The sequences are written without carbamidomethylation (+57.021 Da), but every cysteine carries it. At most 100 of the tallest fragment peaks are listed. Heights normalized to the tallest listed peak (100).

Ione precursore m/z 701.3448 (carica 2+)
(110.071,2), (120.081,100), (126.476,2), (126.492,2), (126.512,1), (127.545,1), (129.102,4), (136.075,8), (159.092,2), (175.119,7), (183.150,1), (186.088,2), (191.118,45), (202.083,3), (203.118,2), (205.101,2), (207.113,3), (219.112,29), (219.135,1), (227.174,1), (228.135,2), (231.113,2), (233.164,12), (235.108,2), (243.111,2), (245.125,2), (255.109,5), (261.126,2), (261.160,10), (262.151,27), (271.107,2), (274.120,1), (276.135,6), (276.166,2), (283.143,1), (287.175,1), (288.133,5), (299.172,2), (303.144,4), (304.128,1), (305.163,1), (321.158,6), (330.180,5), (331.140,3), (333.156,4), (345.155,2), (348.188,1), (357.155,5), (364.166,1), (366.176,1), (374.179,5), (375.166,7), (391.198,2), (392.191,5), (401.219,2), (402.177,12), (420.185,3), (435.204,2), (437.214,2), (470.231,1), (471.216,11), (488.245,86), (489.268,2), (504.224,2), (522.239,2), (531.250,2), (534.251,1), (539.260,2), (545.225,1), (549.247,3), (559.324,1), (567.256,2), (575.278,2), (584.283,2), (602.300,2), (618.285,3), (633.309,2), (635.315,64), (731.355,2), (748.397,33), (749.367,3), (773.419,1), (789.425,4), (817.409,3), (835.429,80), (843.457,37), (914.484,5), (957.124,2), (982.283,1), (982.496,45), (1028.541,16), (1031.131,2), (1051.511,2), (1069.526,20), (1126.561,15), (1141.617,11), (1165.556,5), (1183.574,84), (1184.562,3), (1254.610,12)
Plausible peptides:
- FAGGSFSLFPESR (99%)
Modifications: none
Chemical formula: C65H92N16O19
Bonds covered: 12 of 12
Source protein: Sulfonate biosynthesis enzyme (SMACR_09202, A0A8S9A5W9)
Location: 107-119
Assignments:
imm. F 120.081
y1 175.119
internal AGG 186.088
a2 191.118
internal GGS 202.083
internal SF-28 207.113
b2 219.112
internal SF 235.108
y2-17 245.125
y2 262.151
b3 276.135
b4 333.156
y3 391.198
a5 392.191
b5-18 402.177
b5 420.185
y4-18 470.231
y4-17 471.216
y4 488.245
a6 539.260
b6-18 549.247
b6 567.256
y5-17 618.285
y5 635.315
y6 748.397
b8-18 749.367
y7 835.429
y8 982.496
y9-18 1051.511
y9 1069.526
y10 1126.561
y11-18 1165.556
y11 1183.574
y12 1254.610
Probably co-isolated: FLLNAPIVEETR (2+, m/z 701.39): b2 261.160, y2 276.166, y4 534.251, b5 559.324, y7 843.457, y9 1028.541, y10 1141.617

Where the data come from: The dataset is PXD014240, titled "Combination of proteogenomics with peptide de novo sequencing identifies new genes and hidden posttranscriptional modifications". Species sampled: Sordaria macrospora. The sample: strain: R19027 (wild type); genotype: wild type; genome: PRJNA391581; material: mycelium; time: 7 days; medium: BMM liquid medium; method: trypsin digestion, pH 8. The enzyme used for digestion was trypsin.